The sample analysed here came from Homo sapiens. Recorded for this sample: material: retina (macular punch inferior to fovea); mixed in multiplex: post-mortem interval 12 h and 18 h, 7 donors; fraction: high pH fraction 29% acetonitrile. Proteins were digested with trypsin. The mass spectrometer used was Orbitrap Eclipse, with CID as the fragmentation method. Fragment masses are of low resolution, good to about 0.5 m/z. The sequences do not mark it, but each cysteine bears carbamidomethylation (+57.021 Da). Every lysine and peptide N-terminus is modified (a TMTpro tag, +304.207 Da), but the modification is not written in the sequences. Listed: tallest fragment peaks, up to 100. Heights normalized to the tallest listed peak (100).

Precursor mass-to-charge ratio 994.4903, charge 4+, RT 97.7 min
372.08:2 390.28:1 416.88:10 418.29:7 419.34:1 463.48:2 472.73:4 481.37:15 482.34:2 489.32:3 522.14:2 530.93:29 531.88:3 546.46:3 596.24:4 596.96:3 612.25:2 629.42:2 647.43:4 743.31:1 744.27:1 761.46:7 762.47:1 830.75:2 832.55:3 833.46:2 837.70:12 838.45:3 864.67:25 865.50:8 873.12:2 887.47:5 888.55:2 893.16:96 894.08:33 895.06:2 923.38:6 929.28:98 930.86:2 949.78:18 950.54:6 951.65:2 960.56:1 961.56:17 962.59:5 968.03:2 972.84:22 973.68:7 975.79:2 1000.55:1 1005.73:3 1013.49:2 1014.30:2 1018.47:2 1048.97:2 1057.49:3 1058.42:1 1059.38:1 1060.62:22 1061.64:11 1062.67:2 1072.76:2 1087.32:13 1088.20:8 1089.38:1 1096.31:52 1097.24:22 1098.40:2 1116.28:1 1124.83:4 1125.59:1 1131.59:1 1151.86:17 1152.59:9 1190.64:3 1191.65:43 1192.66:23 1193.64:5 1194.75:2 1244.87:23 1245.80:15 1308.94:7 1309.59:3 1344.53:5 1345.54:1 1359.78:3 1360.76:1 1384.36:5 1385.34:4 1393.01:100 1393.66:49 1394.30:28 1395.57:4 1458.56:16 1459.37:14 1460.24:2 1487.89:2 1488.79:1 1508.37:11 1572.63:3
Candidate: IAGTNAEVMPAQWEFQIGPCEGISMGDHLWVAR [secure, 99%]
Modified residues: only the fixed ones; Precursor error: +2.1 ppm; Explained intensity: 63%; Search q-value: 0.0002; Source protein: Glutamine synthetase (GLUL, P15104); Protein positions: 190-222; Species: Homo sapiens; Order not shown by the fragments: P10-A11, E14-Q16, P19-R33
Fragment matches:
mz,ion
864.67,y15 2+
893.16,y16 2+
949.78,y17 2+
1151.86,y20 2+
1244.87,y21 2+
1393.01,y24 2+
1458.56,y25 2+
972.84,y25 3+
418.29,b1
489.32,b2
546.46,b3
647.43,b4
761.46,b5
832.55,b6
416.88,b6 2+
961.56,b7
481.37,b7 2+
1060.62,b8
530.93,b8 2+
1191.65,b9
1359.78,b11
1487.89,b12
837.70,b13 2+
1096.31,b17 2+
1124.83,b18 2+
1393.66,b23-H2O 2+
1087.32,y19 2+ or b17-H2O 2+
419.34,b1 isotope
762.47,b5 isotope
833.46,b6 isotope
962.59,b7 isotope
1061.64,b8 isotope
1192.66,b9 isotope
1360.76,b11 isotope
1488.79,b12 isotope